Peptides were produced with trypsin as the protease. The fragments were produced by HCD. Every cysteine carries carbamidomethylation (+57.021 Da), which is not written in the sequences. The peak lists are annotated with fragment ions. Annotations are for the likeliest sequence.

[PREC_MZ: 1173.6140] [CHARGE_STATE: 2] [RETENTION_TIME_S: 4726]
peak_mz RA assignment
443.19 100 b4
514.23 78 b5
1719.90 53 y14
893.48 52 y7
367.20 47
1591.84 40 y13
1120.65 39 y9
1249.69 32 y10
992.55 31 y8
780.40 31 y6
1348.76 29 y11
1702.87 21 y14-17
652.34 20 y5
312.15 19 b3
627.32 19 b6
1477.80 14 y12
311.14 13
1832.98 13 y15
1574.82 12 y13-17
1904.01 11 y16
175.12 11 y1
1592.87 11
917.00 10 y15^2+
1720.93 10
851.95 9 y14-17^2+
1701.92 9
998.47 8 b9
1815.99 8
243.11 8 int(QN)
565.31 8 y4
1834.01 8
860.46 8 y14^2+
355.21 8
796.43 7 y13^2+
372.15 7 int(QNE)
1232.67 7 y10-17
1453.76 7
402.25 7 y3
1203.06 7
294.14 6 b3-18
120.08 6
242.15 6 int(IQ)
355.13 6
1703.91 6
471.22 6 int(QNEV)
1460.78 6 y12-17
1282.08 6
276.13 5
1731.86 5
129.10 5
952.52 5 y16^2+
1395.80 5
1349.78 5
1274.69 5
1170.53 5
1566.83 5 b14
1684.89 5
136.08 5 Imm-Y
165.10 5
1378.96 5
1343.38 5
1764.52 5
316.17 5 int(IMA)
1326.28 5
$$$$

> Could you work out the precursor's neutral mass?
2345.213 Da = 2 × (m/z − 1.00728).

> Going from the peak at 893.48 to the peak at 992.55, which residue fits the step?
A gap of 99.07 fits valine (V), residue mass 99.07.

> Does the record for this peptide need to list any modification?
Affirmative: cyclisation to pyroglutamate on the N-terminus.

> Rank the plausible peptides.
* (pyro)-QSIMAIQNEVEKVIQSYNIR [99%]

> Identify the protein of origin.
Alpha-actinin-2 (ACTN2, P35609), residues 573 to 592.

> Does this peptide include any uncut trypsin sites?
The enzyme failed to cut after K12, giving a count of 1.